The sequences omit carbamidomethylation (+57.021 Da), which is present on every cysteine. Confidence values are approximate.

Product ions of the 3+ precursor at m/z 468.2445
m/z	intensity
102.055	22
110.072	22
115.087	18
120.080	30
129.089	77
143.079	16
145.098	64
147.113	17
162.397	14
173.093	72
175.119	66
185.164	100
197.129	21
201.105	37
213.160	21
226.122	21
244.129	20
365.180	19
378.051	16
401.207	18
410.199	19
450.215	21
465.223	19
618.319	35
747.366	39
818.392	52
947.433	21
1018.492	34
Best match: IVTAAEAEAEKDR (almost certain, 99%)
Formula: C58H99N17O23 | Monoisotopic mass: 1401.7100 Da | Mass error: +1.2 ppm | Backbone bonds with an ion: 7 of 12 | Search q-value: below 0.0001 | Protein: Hypersensitive-induced reaction protein 4 (SPD_1984, A0A0H2ZQC2) | Position in protein: 202-214 | Measured neutral mass: 1401.712 Da
Labelled peaks: 102.055 [Imm-E], 145.098 [int. TA-CO], 173.093 [int. TA], 175.119 [y1+], 185.164 [a2+], 213.160 [b2+], 244.129 [int. KD], 365.180 [y6-H2O++], 401.207 [y3-NH3+], 465.223 [y8-H2O++], 618.319 [y5+], 747.366 [y6+], 818.392 [y7+], 947.433 [y8+], 1018.492 [y9+]

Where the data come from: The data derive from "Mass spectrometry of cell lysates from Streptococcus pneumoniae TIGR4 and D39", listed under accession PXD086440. The study covers Streptococcus pneumoniae TIGR4 and Streptococcus pneumoniae D39. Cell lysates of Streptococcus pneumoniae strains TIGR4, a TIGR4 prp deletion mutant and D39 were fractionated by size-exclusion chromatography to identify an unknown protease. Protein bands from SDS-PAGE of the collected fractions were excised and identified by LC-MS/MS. The sample: strain: TIGR4; genotype: wild type; material: cell lysate; extract: size-exclusion fractions 4-5, >10 kDa, SDS-PAGE band. The peptides come from proteins digested with trypsin. Mass spectrometer: Q Exactive HF.